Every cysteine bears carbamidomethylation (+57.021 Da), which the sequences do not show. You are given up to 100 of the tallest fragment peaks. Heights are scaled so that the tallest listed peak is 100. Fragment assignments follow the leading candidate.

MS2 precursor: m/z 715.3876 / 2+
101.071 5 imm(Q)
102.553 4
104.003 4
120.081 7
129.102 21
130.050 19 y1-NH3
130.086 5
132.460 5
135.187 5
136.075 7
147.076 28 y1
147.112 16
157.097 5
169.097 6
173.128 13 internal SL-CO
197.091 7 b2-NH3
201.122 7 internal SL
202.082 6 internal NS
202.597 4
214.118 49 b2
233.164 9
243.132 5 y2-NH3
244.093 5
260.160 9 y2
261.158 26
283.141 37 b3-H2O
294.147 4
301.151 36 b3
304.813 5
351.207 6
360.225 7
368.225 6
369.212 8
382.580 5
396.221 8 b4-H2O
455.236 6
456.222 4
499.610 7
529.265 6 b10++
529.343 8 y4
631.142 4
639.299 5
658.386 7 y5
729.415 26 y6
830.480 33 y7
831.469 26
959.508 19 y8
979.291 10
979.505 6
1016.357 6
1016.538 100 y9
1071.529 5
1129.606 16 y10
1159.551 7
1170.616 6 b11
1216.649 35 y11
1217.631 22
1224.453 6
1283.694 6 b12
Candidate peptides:
1) VNSLGETAERLIQ (confident, 99%)
Share of listed intensity explained: 64%
Cleavages seen: 11 of 12
Protein's organism: Homo sapiens
Neutral mass: 1428.761 Da
Residues whose order the peaks leave open: V1-N2

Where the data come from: This sample is of Homo sapiens origin. Recorded for this sample: method: Q Exactive, LC-MS/MS. MS/MS fragmentation: HCD.